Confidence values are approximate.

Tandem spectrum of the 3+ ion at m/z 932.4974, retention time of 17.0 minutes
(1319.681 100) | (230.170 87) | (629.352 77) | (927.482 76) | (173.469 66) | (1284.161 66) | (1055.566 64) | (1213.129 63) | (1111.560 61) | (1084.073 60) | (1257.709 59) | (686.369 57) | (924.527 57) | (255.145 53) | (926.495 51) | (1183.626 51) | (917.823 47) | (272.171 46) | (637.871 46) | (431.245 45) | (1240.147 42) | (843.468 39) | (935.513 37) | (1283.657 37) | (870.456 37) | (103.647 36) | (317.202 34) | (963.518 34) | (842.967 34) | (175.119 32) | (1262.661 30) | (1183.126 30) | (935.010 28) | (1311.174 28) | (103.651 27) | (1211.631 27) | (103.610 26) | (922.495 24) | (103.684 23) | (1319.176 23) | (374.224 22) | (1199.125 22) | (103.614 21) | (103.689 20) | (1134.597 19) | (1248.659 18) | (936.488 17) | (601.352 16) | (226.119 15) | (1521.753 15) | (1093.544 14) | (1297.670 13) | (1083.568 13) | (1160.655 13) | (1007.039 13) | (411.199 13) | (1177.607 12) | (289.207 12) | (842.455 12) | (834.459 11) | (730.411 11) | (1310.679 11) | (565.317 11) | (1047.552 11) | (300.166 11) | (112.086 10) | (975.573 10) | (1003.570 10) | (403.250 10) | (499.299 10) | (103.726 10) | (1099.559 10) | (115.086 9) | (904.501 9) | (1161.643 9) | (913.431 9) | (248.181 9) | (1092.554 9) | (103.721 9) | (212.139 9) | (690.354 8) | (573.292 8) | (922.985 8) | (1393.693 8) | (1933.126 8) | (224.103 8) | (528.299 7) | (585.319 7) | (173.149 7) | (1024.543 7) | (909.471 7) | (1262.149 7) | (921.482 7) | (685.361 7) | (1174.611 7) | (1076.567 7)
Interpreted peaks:
  175.119 y1
  272.171 y2
  499.299 y5
  924.527 y9
  637.871 y12++
  730.411 y14++
  842.967 y16++
  935.010 y18++
  963.518 y19++
  1007.039 y20++
  1055.566 y21++
  1084.073 y22++
  1134.597 y23++
  1183.126 y24++
  1211.631 y25++
  1240.147 y26++
  317.202 b1
  374.224 b2
  431.245 b3
  528.299 b4
  629.352 b5
  686.369 b6
  870.456 b8
  927.482 b9
  1111.560 b11
  1393.693 b14
  1521.753 b15
  936.488 b18++
  1099.559 b21++
  1177.607 b23++
  1213.129 b24++
  1262.661 b25++
  255.145 y2-NH3
  1160.655 y11-NH3
  1257.709 y12-NH3
  834.459 y16-NH3++
  1174.611 y24-NH3++
  909.471 b9-H2O
  1093.544 b11-H2O
  289.207 a1
  403.250 a3
  601.352 a5
  842.455 a8
  1083.568 a11
  926.495 parent-H2O+++
  226.119 internal PQ
  411.199 internal PQGQ
  112.086 imm. R-NH3
  230.170 cleaved tag
  843.468 y16++ 13C
  935.513 y18++ 13C
  1183.626 y24++ 13C
Rank 1: (tmt)-SGGPTGPSGPSPQGQPPRPTQVGAVPR 0.99
Modified residues: a TMT 6/10/11-plex tag on the N-terminus
Theoretical neutral mass: 2794.4677 Da
Precursor error: +0.9 ppm
Explained intensity: 67%
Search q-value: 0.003
Observed mass: 2794.470 Da
Order taken from the database: P10-S11, P12-Q13, P16-R18, P19-Q21

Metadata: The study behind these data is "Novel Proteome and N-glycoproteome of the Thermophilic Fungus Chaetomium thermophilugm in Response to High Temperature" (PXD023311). Sample: Thermochaetoides thermophila. Conditions of this sample: strain: CGMCC 3.17990; material: mycelium; medium: CCM medium; time: 3 days growth; temperature: 30, 50 and 55 °C mixed in one TMT set; fraction: 4. The peptides result from digestion with trypsin. Setup: Q Exactive Plus, HCD.